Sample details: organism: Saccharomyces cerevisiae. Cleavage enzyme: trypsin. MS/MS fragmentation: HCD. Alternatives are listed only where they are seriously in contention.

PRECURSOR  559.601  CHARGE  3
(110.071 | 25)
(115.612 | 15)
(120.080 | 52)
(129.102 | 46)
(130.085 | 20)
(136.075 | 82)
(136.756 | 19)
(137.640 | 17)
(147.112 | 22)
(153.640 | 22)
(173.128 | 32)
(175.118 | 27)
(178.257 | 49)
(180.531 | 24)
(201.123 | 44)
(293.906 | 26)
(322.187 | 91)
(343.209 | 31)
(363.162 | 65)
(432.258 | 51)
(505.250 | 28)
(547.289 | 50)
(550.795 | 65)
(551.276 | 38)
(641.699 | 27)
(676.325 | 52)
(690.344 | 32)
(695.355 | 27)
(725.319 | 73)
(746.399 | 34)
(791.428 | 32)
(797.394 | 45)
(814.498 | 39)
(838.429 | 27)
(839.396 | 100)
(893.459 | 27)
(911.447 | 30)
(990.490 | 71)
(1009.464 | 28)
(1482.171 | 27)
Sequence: HVHMYGIYEDSIGR (secure, 99%)
Mods: none
Formula: C74H109N21O22S
Monoisotopic mass: 1675.7777 Da
Share of listed intensity explained: 34%
Backbone bonds with an ion: 7 of 13
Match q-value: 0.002
Order taken from the database: H1-Y5, S11-G13
Peaks accounted for:
ion	m/z
immonium H	110.071
immonium Y	136.075
y1	175.118
b6^2+	363.162
y4	432.258
y9^2+	505.250
y5	547.289
y6	676.325
b6	725.319
y7	839.396